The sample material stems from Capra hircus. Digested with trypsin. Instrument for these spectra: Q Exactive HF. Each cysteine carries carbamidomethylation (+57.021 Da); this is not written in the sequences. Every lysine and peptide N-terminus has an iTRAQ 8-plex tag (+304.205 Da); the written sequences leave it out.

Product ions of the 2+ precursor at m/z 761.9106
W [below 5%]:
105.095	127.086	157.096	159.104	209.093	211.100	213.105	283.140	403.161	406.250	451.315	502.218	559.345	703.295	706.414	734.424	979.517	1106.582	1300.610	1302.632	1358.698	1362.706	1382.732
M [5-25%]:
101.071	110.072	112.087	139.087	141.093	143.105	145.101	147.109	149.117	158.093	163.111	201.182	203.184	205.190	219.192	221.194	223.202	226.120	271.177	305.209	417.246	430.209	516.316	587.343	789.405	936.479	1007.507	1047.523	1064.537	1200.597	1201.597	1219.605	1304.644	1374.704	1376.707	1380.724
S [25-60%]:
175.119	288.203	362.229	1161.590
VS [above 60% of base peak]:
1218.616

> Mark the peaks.
101.07 is Q immonium, 112.09 is R-NH3 immonium, 158.09 is y1-NH3, 175.12 is y1, 226.12 is int(PQ), 271.18 is y2-NH3, 288.20 is y2, 362.23 is b1, 417.25 is y3, 430.21 is int(PQFG), 516.32 is y4, 559.35 is a3, 587.34 is b3, 734.42 is b4, 789.41 is y7, 936.48 is y8, 979.52 is a7, 1007.51 is b7, 1047.52 is y9-NH3, 1064.54 is y9, 1106.58 is b8, 1161.59 is y10

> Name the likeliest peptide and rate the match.
GPQFGSEVELR (99%)

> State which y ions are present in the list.
y1, y2, y3, y4, y7, y8, y9 and y10.